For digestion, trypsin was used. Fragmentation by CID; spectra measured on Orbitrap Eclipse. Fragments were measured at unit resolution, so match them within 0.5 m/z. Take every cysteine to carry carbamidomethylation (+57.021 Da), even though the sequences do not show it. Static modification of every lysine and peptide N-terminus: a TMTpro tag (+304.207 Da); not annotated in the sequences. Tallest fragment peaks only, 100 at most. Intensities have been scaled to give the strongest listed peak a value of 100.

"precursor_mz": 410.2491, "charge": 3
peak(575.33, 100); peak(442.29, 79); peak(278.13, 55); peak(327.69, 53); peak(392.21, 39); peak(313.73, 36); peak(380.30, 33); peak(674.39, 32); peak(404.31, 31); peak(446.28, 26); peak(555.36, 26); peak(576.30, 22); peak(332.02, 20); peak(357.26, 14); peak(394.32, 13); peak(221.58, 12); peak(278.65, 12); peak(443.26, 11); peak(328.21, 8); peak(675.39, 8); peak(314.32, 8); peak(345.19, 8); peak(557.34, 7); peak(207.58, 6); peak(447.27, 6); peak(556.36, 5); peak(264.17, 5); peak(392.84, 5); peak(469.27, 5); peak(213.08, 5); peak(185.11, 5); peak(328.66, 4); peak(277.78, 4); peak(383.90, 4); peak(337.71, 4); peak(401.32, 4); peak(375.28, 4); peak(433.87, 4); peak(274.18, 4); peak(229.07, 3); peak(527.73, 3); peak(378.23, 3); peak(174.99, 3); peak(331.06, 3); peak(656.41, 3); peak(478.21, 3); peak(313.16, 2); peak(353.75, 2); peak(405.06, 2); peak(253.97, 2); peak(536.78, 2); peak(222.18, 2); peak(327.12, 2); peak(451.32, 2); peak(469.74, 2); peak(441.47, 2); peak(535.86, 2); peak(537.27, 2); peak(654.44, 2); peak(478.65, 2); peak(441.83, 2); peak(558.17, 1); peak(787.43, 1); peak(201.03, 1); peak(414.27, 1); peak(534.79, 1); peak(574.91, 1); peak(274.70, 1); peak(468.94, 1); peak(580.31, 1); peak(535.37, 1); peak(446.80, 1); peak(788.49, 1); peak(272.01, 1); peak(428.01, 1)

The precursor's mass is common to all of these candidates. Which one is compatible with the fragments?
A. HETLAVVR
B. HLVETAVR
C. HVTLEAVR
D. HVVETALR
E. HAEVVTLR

Candidate B. Totals of matched b and y ions: 11 for A, 18 for B, 10 for C, 7 for D and 6 for E.

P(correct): 99%
Peak identities: y(5) = 575.33 | b(1) = 442.29 | b(2)²⁺ = 278.13 | b(3)²⁺ = 327.69 | b(4)²⁺ = 392.21 | y(6) = 674.39 | p-H2O³⁺ = 404.31 | y(4) = 446.28 | b(2) = 555.36 | y(5) M+1 = 576.30 | y(7)²⁺ = 394.32 | b(1)²⁺ = 221.58 | b(1) M+1 = 443.26 | y(6) M+1 = 675.39 | y(3) = 345.19 | y(5)-H2O = 557.34 | b(2) M+1 = 556.36 | y(6)²⁺ = 337.71 | y(2) = 274.18 | y(6)-H2O = 656.41 | y(5)-H2O M+1 = 558.17 | y(7) = 787.43